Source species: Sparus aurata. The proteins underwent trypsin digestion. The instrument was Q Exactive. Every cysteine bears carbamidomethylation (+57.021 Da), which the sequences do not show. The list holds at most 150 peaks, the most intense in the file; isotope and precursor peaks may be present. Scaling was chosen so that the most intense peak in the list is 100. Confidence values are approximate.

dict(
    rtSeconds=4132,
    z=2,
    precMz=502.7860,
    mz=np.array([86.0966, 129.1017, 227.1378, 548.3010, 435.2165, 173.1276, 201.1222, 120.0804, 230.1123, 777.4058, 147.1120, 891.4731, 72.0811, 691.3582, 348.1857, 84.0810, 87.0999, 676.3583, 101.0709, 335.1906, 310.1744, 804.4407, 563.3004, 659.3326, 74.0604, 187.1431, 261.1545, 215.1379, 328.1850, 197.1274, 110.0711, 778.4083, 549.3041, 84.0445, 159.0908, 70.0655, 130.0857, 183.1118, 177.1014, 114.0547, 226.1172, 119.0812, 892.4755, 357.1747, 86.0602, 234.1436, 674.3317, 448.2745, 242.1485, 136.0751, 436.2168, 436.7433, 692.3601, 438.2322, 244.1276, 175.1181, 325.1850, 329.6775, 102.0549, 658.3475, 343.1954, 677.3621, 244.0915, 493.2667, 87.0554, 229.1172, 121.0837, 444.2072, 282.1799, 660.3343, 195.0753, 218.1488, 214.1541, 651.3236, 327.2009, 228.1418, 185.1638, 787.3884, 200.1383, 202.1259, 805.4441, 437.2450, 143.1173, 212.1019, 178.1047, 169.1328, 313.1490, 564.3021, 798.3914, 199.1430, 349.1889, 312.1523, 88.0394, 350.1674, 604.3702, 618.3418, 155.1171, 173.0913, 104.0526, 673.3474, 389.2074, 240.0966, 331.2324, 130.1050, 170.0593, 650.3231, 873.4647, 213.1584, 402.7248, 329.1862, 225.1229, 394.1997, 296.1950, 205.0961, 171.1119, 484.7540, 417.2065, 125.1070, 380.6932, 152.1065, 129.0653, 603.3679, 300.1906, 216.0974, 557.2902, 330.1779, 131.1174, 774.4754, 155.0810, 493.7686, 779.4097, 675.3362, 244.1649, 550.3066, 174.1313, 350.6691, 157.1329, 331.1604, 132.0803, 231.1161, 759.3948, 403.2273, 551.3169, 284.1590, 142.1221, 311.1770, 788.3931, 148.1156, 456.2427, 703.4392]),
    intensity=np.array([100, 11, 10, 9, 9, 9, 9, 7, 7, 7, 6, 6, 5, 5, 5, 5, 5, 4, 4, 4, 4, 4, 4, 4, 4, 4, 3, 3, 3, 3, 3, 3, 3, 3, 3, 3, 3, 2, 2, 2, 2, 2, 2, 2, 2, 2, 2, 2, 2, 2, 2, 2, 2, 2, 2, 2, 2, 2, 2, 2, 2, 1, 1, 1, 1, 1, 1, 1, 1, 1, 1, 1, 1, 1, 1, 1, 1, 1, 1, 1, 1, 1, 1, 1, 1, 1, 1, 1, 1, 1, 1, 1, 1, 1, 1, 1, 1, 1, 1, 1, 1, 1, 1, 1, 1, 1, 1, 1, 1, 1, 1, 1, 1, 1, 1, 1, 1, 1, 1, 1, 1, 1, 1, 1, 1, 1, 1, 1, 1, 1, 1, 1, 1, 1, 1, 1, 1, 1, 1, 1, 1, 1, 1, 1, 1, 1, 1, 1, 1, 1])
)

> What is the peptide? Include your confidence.
ISIQDITSK, confident

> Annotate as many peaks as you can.
- 147.1120: y(1)
- 234.1436: y(2)
- 335.1906: y(3)
- 448.2745: y(4)
- 563.3004: y(5)
- 691.3582: y(6)
- 804.4407: y(7)
- 402.7248: y(7)++
- 891.4731: y(8)
- 201.1222: b(2)
- 557.2902: b(5)
- 129.1017: y(1)-H2O
- 130.0857: y(1)-NH3
- 673.3474: y(6)-H2O
- 674.3317: y(6)-NH3
- 873.4647: y(8)-H2O
- 183.1118: b(2)-H2O
- 296.1950: b(3)-H2O
- 173.1276: a(2)
- 187.1431: internal IT-CO
- 197.1274: internal IT-H2O
- 214.1541: internal IQ-CO
- 215.1379: internal IT
- 216.0974: internal QD-CO
- 229.1172: internal DI
- 242.1485: internal IQ
- 244.0915: internal QD
- 357.1747: internal IQD
- 444.2072: internal SIQD
- 74.0604: immonium T
- 84.0445: immonium Q-NH3
- 84.0810: immonium K-NH3
- 86.0966: immonium L/I
- 88.0394: immonium D
- 101.0709: immonium Q
- 87.0999: immonium L/I isotope
- 130.1050: y(1)-H2O isotope
- 148.1156: y(1) isotope
- 174.1313: a(2) isotope
- 202.1259: b(2) isotope
- 403.2273: y(7)++ isotope
- 564.3021: y(5) isotope
- 675.3362: y(6)-NH3 isotope
- 692.3601: y(6) isotope
- 805.4441: y(7) isotope
- 892.4755: y(8) isotope

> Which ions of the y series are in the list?
y1, y2, y3, y4, y5, y6, y7 and y8.

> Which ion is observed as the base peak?
The ion immonium L/I gives the peak at m/z 86.0966; it corresponds to the immonium ion of leucine or isoleucine.

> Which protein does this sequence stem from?
Caspase-6 (CASP6, A0A671WS44), residues 140 to 148.

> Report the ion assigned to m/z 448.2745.
The ion at m/z 448.2745 is y(4), corresponding to the last 4 residues (ITSK), charge 1+.